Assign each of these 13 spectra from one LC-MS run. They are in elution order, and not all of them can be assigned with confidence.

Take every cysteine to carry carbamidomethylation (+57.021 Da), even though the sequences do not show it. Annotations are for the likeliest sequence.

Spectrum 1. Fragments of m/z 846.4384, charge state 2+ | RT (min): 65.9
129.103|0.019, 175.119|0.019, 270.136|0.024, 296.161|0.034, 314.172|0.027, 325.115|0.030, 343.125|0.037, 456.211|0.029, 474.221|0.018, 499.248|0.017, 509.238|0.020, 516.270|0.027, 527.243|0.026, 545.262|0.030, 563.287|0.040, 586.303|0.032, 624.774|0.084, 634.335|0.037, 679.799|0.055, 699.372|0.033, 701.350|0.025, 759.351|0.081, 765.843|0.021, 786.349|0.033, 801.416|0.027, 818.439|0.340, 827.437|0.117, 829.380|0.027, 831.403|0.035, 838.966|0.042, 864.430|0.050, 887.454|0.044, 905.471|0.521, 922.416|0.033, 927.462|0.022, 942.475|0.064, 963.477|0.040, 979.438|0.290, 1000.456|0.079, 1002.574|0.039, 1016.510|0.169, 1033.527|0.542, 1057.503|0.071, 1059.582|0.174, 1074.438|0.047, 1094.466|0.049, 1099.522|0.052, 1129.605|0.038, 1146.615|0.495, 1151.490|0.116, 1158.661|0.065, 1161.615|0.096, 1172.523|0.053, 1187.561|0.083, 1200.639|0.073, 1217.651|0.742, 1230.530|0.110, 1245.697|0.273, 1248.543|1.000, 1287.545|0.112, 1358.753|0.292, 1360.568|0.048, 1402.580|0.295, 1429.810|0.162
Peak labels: 175.12 (y1) | 818.44 (y8) | 905.47 (y9) | 1033.53 (y10) | 1146.62 (y11) | 1217.65 (y12) | 474.22 (b5) | 545.26 (b6) | 801.42 (y8-NH3) | 887.45 (y9-H2O) | 1016.51 (y10-NH3) | 343.13 (b4-H2O) | 456.21 (b5-H2O) | 527.24 (b6-H2O)
Leading candidate: ADSSIALQSPSSTIASR with an M+1 precursor, fairly confident
Intensity explained: 39%
Precursor neutral mass: 1690.862 Da (M+1 peak)

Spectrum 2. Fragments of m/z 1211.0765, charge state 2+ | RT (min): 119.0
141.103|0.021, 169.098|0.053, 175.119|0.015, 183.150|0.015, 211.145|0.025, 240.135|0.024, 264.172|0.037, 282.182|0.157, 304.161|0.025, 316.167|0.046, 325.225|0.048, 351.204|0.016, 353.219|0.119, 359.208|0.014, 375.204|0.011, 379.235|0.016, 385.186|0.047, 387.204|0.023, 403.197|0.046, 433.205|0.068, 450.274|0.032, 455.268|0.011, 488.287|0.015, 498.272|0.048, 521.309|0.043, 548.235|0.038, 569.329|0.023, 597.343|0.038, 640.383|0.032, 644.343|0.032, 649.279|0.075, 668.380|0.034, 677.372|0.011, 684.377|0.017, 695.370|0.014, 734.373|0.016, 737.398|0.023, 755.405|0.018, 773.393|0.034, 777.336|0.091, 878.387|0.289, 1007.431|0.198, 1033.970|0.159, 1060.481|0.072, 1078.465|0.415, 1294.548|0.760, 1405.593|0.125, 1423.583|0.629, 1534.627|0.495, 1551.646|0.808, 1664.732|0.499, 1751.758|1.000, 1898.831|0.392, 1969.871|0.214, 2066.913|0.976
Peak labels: 175.12 (y1) | 304.16 (y2) | 433.21 (y3) | 548.24 (y4) | 649.28 (y5) | 777.34 (y6) | 878.39 (y7) | 1007.43 (y8) | 1078.47 (y9) | 1294.55 (y11) | 1423.58 (y12) | 1551.65 (y13) | 1664.73 (y14) | 1751.76 (y15) | 1898.83 (y16) | 1969.87 (y17) | 2066.91 (y18) | 1033.97 (y18++) | 169.10 (b2) | 282.18 (b3) | 353.22 (b4) | 450.27 (b5) | 521.31 (b6) | 668.38 (b7) | 755.41 (b8) | 1534.63 (y13-NH3) | 1060.48 (y19-H2O++) | 264.17 (b3-H2O) | 737.40 (b8-H2O) | 141.10 (a2) | 325.23 (a4) | 640.38 (a7) | 183.15 (PL-CO internal) | 211.15 (PL internal) | 240.14 (APA internal) | 316.17 (PAF internal) | 379.24 (PLAP internal) | 387.20 (APAF internal) | 403.20 (PAFS internal) | 597.34 (PLAPAF internal) | 644.34 (PAFSIQ internal)
Leading candidate: APLAPAFSIQESEAETQTDEER with an M+2 precursor, confident
Intensity explained: 95%
Precursor neutral mass: 2420.138 Da (M+2 peak)

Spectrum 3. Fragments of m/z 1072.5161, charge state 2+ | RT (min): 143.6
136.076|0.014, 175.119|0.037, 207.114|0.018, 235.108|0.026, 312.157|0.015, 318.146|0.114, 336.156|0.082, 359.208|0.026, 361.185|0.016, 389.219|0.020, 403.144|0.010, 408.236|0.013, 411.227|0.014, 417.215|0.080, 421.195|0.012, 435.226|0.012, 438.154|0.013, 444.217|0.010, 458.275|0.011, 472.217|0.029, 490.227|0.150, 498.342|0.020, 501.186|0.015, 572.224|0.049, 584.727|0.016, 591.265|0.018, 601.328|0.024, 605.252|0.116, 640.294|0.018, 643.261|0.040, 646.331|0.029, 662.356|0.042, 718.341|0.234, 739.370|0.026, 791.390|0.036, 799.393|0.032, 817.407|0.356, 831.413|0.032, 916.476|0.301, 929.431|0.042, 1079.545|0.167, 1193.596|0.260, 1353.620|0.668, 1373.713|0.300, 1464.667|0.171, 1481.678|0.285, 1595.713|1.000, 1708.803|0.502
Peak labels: 175.12 (y1) | 361.19 (y3) | 490.23 (y4) | 605.25 (y5) | 718.34 (y6) | 817.41 (y7) | 916.48 (y8) | 1079.55 (y9) | 1193.60 (y10) | 1353.62 (y11) | 1481.68 (y12) | 1595.71 (y13) | 1708.80 (y14) | 235.11 (b2) | 336.16 (b3) | 435.23 (b4) | 662.36 (b6) | 472.22 (y4-H2O) | 799.39 (y7-H2O) | 1464.67 (y12-NH3) | 318.15 (b3-H2O) | 417.22 (b4-H2O) | 207.11 (a2) | 403.14 (NQC internal) | 136.08 (imm. Y)
Leading candidate: AYTVLNQCNYVVLDEADR with an M+1 precursor, confident
Intensity explained: 86%
Precursor neutral mass: 2143.018 Da (M+1 peak)

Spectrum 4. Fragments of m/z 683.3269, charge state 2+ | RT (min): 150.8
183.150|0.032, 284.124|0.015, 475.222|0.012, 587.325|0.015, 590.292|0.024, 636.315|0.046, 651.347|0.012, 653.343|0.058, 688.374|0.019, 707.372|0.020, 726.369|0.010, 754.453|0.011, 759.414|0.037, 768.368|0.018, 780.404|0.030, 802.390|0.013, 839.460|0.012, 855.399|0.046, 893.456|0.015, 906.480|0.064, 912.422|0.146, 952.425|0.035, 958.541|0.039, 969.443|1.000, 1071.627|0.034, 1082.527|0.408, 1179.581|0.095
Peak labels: 653.34 (y4) | 768.37 (y5) | 855.40 (y6) | 912.42 (y7) | 969.44 (y8) | 1082.53 (y9) | 1179.58 (y10) | 590.29 (y10++) | 284.12 (b3) | 636.32 (y4-NH3) | 952.43 (y8-NH3)
Leading candidate: DAPLGGSDW[Dioxidation]IFR, fairly confident
Mass error: +2.3 ppm
Intensity explained: 83%
Precursor neutral mass: 1364.639 Da

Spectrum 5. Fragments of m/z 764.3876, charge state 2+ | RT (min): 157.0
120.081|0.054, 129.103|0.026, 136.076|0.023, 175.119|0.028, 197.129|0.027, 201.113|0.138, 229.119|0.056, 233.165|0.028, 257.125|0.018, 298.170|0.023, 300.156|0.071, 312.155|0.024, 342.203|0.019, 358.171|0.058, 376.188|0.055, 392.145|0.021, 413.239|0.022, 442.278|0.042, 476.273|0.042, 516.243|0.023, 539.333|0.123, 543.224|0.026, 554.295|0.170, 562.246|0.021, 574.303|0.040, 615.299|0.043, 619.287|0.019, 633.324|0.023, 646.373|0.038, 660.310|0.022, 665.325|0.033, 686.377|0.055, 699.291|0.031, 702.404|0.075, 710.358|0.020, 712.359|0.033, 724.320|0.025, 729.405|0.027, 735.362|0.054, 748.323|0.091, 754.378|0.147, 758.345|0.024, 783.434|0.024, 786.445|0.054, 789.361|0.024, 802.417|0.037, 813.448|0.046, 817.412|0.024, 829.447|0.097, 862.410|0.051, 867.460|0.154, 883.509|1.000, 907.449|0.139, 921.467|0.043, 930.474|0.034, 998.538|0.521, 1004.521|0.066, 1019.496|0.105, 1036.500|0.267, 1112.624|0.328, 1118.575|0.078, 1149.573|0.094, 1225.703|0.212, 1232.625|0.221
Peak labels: 476.27 (y4) | 646.37 (y6) | 907.45 (y8) | 1036.50 (y9) | 1149.57 (y10) | 229.12 (b2) | 376.19 (b3) | 129.10 (y1-H2O) | 729.41 (y7-H2O) | 358.17 (b3-H2O) | 754.38 (parent-NH3++) | 120.08 (imm. F)
Leading candidate: DIFIECTAVDITK with an M+3 precursor, confident
Intensity explained: 18%
Precursor neutral mass: 1526.761 Da (M+3 peak)

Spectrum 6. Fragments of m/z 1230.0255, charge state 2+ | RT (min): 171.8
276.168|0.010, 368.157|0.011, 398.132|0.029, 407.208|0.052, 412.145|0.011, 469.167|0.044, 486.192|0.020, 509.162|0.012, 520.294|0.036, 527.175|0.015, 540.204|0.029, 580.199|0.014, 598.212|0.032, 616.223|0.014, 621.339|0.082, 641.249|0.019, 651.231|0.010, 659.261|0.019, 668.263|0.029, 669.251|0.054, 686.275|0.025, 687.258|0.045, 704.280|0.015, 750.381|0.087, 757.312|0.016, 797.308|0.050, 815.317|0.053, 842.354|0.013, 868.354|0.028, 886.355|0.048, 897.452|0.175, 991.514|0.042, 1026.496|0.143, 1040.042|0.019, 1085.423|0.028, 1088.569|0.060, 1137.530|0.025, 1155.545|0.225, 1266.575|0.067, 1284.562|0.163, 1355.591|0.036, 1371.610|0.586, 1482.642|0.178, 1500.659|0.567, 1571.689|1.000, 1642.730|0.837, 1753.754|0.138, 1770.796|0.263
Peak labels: 276.17 (y2) | 407.21 (y3) | 520.29 (y4) | 621.34 (y5) | 750.38 (y6) | 897.45 (y7) | 1026.50 (y8) | 1155.55 (y9) | 1371.61 (y11) | 1500.66 (y12) | 1571.69 (y13) | 1642.73 (y14) | 1770.80 (y15) | 616.22 (b7) | 687.26 (b8) | 815.32 (b9) | 886.36 (b10) | 1137.53 (y9-H2O) | 1266.58 (y10-H2O) | 1482.64 (y12-H2O) | 1753.75 (y15-NH3) | 598.21 (b7-H2O) | 669.25 (b8-H2O) | 797.31 (b9-H2O) | 868.35 (b10-H2O) | 659.26 (a8)
Leading candidate: AEEGDGGAQAAESEEEFETLMTR with an M+2 precursor, confident
Intensity explained: 88%
Precursor neutral mass: 2458.036 Da (M+2 peak)

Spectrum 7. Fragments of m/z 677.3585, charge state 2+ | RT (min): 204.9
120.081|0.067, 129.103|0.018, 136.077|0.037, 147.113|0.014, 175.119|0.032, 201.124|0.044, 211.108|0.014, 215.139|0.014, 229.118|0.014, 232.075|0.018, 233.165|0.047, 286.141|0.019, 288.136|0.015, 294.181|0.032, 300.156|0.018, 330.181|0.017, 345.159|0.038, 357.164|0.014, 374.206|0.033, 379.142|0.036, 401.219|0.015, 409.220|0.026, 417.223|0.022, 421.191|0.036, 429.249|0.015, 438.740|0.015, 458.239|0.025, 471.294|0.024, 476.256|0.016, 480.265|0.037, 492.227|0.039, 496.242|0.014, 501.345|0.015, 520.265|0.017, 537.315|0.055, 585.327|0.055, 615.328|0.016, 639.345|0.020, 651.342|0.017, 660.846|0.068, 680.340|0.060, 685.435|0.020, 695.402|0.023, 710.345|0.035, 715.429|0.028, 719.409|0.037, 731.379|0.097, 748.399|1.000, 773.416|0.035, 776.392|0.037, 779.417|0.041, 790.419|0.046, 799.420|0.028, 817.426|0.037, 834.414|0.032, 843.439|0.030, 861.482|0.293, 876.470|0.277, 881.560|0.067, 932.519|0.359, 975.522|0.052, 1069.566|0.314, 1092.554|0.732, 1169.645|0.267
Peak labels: 175.12 (y1) | 409.22 (y3) | 651.34 (y5) | 748.40 (y6) | 861.48 (y7) | 932.52 (y8) | 1092.55 (y9) | 421.19 (b3) | 492.23 (b4) | 731.38 (y6-NH3) | 233.17 (a2) | 232.08 (CA internal) | 345.16 (CAL internal) | 379.14 (FCA internal) | 120.08 (imm. F)
Leading candidate: IFCALPLESFR with an M+1 precursor, confident
Intensity explained: 56%
Precursor neutral mass: 1352.702 Da (M+1 peak)

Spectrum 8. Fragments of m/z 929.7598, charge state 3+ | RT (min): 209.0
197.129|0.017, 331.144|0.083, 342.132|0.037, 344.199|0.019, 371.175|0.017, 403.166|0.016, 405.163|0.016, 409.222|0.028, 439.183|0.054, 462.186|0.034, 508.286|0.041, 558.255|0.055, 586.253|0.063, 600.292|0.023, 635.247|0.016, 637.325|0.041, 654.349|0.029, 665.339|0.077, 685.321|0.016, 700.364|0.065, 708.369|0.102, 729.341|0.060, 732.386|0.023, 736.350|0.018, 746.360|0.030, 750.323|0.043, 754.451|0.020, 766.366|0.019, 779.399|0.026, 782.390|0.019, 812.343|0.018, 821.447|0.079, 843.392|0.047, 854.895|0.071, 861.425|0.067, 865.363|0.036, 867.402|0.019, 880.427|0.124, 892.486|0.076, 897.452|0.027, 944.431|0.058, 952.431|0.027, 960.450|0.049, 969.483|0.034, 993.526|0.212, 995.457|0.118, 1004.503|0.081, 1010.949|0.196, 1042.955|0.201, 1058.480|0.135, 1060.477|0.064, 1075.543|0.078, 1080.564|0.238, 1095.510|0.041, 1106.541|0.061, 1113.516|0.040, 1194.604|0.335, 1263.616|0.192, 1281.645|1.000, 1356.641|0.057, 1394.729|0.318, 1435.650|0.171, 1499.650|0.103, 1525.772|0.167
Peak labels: 729.34 (y5) | 843.39 (y6) | 944.43 (y7) | 1499.65 (y12) | 750.32 (y12++) | 1042.96 (y17++) | 700.36 (b6) | 665.34 (y5-CH4SO) | 995.46 (y8-CH4SO) | 1435.65 (y12-CH4SO) | 1010.95 (y17-CH4SO++) | 779.40 (b7-H2O)
Leading candidate: VQEPVFPPDEFPEDVDTNPM[Oxidation]YFR with an M+3 precursor, tentative
Precursor neutral mass: 2786.258 Da (M+3 peak)

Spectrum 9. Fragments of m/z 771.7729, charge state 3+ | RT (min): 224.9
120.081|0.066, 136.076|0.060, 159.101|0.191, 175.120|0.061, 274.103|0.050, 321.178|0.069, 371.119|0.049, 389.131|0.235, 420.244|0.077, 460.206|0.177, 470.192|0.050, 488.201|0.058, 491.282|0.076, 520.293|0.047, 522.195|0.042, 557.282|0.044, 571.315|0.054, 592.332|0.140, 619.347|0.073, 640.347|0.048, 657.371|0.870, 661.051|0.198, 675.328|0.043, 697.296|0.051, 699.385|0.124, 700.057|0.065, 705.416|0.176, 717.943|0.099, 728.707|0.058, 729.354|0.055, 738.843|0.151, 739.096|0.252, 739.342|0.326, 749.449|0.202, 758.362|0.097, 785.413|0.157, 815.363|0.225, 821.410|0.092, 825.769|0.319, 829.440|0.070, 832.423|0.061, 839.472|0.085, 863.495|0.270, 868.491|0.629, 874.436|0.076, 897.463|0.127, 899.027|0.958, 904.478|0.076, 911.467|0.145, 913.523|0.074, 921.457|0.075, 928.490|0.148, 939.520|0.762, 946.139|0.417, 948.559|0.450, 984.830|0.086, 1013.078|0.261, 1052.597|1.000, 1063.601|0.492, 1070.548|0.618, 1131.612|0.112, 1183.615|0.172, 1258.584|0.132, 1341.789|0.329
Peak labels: 175.12 (y1) | 657.37 (y6) | 1341.79 (y12) | 749.45 (y13++) | 863.50 (y15++) | 899.03 (y16++) | 948.56 (y17++) | 1013.08 (y18++) | 1063.60 (y19++) | 640.35 (y6-NH3) | 868.49 (b16-NH3++) | 136.08 (imm. Y)
Leading candidate: SVTEVALDRPLYVVLPANSLR with an M+1 precursor, fairly confident
Intensity explained: 36%
Precursor neutral mass: 2312.297 Da (M+1 peak)

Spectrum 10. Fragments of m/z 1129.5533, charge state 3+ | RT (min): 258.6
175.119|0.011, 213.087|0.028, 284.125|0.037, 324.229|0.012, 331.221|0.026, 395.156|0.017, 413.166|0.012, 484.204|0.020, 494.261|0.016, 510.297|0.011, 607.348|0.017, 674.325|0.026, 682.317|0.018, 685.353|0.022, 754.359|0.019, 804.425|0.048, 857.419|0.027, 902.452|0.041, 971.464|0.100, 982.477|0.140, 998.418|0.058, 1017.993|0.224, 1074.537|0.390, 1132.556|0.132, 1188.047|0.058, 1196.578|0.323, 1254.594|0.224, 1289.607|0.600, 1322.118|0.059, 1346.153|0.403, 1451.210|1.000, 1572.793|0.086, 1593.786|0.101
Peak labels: 175.12 (y1) | 331.22 (y2) | 902.45 (y15++) | 982.48 (y16++) | 1017.99 (y17++) | 1074.54 (y18++) | 1196.58 (y20++) | 1289.61 (y22++) | 1346.15 (y23++) | 1451.21 (y25++) | 413.17 (b4) | 484.20 (b5) | 1572.79 (y13-NH3) | 1188.05 (y20-NH3++) | 395.16 (b4-H2O) | 213.09 (PD internal) | 284.13 (APD internal) | 324.23 (PLL internal) | 494.26 (PDAPL internal) | 607.35 (PDAPLL internal)
Leading candidate: EAPDAPLLADEDIACLTPAEESFLLEQDRR with an M+2 precursor, fairly confident
Intensity explained: 80%
Precursor neutral mass: 3385.638 Da (M+2 peak)

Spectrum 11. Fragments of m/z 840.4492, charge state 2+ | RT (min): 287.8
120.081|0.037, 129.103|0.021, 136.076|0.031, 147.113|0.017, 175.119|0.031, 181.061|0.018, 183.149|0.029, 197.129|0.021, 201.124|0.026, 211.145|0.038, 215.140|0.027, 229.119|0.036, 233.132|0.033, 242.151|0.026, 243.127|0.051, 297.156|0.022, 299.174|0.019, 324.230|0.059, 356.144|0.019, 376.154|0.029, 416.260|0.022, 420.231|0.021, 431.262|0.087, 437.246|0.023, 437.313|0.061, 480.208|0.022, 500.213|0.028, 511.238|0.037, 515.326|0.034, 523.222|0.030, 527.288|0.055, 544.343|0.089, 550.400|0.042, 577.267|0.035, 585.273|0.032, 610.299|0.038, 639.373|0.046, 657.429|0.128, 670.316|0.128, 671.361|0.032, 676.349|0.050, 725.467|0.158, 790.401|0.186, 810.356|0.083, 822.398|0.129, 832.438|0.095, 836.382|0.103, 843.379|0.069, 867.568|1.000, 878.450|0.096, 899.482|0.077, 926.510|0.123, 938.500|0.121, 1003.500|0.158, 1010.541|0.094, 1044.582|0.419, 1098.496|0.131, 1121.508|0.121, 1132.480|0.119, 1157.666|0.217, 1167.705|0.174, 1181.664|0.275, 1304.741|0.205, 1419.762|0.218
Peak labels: 175.12 (y1) | 416.26 (y3) | 515.33 (y4) | 725.47 (y6) | 1044.58 (y8) | 1157.67 (y9) | 1304.74 (y10) | 1419.76 (y11) | 376.15 (b3) | 523.22 (b4) | 926.51 (y7-NH3) | 197.13 (b2-CH4SO) | 233.13 (a2) | 120.08 (imm. F)
Leading candidate: M[Oxidation]IDFLTW[Dioxidation]PLVLQR, fairly confident
Mass error: +5.1 ppm
Intensity explained: 26%
Precursor neutral mass: 1678.884 Da

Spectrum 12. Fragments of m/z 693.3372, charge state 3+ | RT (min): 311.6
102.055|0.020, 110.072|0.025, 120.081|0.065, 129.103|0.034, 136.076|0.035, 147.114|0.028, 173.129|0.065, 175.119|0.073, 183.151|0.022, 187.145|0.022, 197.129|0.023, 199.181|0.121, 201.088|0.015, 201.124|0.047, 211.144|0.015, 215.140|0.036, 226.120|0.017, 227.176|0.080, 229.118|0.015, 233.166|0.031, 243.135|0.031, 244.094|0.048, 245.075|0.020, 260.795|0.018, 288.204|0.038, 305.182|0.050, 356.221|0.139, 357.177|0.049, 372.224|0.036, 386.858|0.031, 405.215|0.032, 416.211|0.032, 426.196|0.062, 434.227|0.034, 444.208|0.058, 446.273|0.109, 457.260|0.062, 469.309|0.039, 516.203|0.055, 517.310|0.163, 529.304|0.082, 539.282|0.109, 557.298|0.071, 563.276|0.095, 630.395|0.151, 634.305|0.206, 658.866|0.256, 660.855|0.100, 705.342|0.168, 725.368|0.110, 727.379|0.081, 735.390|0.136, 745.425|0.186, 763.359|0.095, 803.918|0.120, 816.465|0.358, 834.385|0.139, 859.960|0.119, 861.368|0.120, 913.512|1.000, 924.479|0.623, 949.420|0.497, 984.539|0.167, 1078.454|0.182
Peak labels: 147.11 (y1) | 305.18 (y3) | 434.23 (y4) | 563.28 (y5) | 634.31 (y6) | 705.34 (y7) | 834.39 (y8) | 949.42 (y9) | 1078.45 (y10) | 201.12 (b2) | 444.21 (b4) | 557.30 (b5) | 129.10 (y1-H2O) | 416.21 (y4-H2O) | 426.20 (b4-H2O) | 539.28 (b5-H2O) | 173.13 (a2) | 356.22 (LLE internal) | 357.18 (IQD internal) | 102.06 (imm. E)
Leading candidate: SIQDLLESLEDEAAEESAK with an M+1 precursor, confident
Intensity explained: 30%
Precursor neutral mass: 2076.990 Da (M+1 peak)

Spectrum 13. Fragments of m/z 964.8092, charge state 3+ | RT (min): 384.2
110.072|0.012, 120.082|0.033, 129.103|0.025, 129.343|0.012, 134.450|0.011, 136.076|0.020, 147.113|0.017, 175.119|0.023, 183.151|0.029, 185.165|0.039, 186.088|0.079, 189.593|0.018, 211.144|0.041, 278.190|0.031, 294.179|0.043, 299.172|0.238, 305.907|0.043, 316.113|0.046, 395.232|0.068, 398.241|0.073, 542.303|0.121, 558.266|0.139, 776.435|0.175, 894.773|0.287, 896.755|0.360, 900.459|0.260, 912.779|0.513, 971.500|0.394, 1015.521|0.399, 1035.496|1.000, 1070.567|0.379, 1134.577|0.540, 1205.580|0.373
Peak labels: 147.11 (y1) | 294.18 (y2) | 395.23 (y3) | 542.30 (y4) | 1035.50 (y8) | 1134.58 (y9) | 1205.58 (y10) | 186.09 (b2) | 299.17 (b3) | 398.24 (b4) | 558.27 (b5) | 129.10 (y1-H2O) | 900.46 (y7-CH4SO) | 971.50 (y8-CH4SO) | 1070.57 (y9-CH4SO) | 316.11 (EGE internal) | 120.08 (imm. F)
Leading candidate: ANLVCSSLNEGEIDALAVAM[Oxidation]QFFTFK with an M+1 precursor, fairly confident
Intensity explained: 66%
Precursor neutral mass: 2891.406 Da (M+1 peak)

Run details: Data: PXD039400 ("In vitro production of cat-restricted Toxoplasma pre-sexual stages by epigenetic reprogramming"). Organisms in this study: Homo sapiens and Toxoplasma gondii RH. Conditions of this sample: strain: RH AP2XII-1 mAID / AP2XI-2 mAID; material: infected human foreskin fibroblast cells; genotype: AP2XII-1 and AP2XI-2 conditional double knockdown (auxin-inducible degron); treatment: indole-3-acetic acid (AP2 depletion); time: 48 h; medium: DMEM with 10% fetal bovine serum. Cleaved with trypsin. The mass spectrometer used for acquisition was Q Exactive HF.